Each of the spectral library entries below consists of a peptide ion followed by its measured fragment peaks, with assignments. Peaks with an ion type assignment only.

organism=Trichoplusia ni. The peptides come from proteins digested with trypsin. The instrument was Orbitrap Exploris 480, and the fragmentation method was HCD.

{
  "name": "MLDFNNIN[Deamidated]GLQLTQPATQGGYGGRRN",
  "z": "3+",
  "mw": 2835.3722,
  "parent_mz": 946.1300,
  "mz_array": [120.081,217.137,229.093,229.118,235.107,245.131,262.119,263.103,342.178,360.158,376.162,377.145,418.707,479.232,482.738,491.189,507.230,533.261,542.277,608.795,617.307,621.274,672.828,681.337,718.286,723.353,731.862,735.309,779.895,788.401,831.373,836.415,843.920,848.402,852.433,908.974,928.488,928.971,937.484,985.993,986.486,994.997,1042.545,1043.032,1048.502,1051.540,1100.051,1108.562,1157.070,1165.582,1216.584,1230.606,1233.618,1239.116,1287.635,1288.115,1288.618,1296.632,1344.652,1445.702],
  "intensity_array": [8,45,5,3,7,15,4,3,2,33,3,3,5,5,2,3,2,5,2,7,35,3,4,7,8,2,9,4,3,10,3,2,5,4,12,8,5,19,88,8,36,100,3,9,2,30,9,21,10,22,9,5,3,11,2,8,16,14,3,2],
  "assignment": ["F immonium","a2","NN internal","LD internal","DF-CO internal","b2","FN internal","DF internal","NNI internal","b3","FNN internal","DFN internal","y8 2+","a4","y9 2+","DFNN internal","b4","y10 2+","y5-NH3","y12-NH3 2+","y12 2+","b5","y13-NH3 2+","y13 2+","b6-NH3","y14-NH3 2+","y14 2+","b6","y15-NH3 2+","y15 2+","b7-NH3","y8","y16-NH3 2+","b7","y16 2+","y17 2+","y18-H2O 2+","y18-NH3 2+","y18 2+","y19-H2O 2+","y19-NH3 2+","y19 2+","y20-H2O 2+","y20-NH3 2+","y10-NH3","y20 2+","y21-NH3 2+","y21 2+","y22-NH3 2+","y22 2+","y12-NH3","y23-NH3 2+","y12","y23 2+","y24-H2O 2+","y24-NH3 2+","y24-NH3 2+ M+1","y24 2+","y13-NH3","y14-NH3"]
}
Probability: 0.99